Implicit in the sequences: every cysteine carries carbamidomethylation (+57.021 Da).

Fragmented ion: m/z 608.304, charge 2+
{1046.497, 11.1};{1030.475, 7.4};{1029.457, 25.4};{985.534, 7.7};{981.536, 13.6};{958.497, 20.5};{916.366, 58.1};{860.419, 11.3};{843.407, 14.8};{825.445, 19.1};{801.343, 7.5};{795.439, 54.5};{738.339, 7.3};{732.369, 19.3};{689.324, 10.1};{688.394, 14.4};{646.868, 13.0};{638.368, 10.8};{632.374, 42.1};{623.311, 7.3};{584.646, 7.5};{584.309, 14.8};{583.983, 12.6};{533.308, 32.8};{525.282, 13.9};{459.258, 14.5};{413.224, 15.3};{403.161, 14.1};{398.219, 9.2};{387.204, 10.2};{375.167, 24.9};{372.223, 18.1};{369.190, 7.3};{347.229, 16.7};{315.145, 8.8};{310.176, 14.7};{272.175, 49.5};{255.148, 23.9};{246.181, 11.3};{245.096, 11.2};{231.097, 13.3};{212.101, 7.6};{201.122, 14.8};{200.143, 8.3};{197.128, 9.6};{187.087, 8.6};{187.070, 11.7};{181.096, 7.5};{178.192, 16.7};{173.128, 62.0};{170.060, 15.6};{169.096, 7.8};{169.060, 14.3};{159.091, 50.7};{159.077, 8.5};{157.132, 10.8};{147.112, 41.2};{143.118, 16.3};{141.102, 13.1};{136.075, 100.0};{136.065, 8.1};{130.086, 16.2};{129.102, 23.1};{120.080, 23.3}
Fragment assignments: 147.112 -> y1 +K; 246.181 -> y2 +V; 347.229 -> y3 +T; 533.308 -> y4 +W; 632.374 -> y5 +V; 795.439 -> y6 +Y; 398.219 -> y6++; 958.497 -> y7 +Y; 187.070 -> b2 +EG; 129.102 -> y1-H2O; 130.086 -> y1-NH3; 169.060 -> b2-H2O; 403.161 -> b4-H2O; 159.077 -> a2; 369.190 -> internal VWT-H2O; 387.204 -> internal VWT; 136.075 -> Y immonium; 159.091 -> W immonium
Peptide matches:
1. EGAYYVWTVK (0.99)
Modified residues: none | Calculated mass: 1214.5972 Da | Share of listed intensity explained: 40% | Backbone bonds with an ion: 8 of 9 | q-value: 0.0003 | Measured neutral mass: 1214.593 Da

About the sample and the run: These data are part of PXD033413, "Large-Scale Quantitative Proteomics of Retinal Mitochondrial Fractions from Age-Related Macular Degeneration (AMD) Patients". The sample under study is from Homo sapiens. Sample details: material: retinal pigment epithelium, organelle-enriched fraction; clinical group: no AMD (Minnesota Grading System stage 1). The digestion used trypsin. Acquisition was done on Orbitrap Fusion Lumos.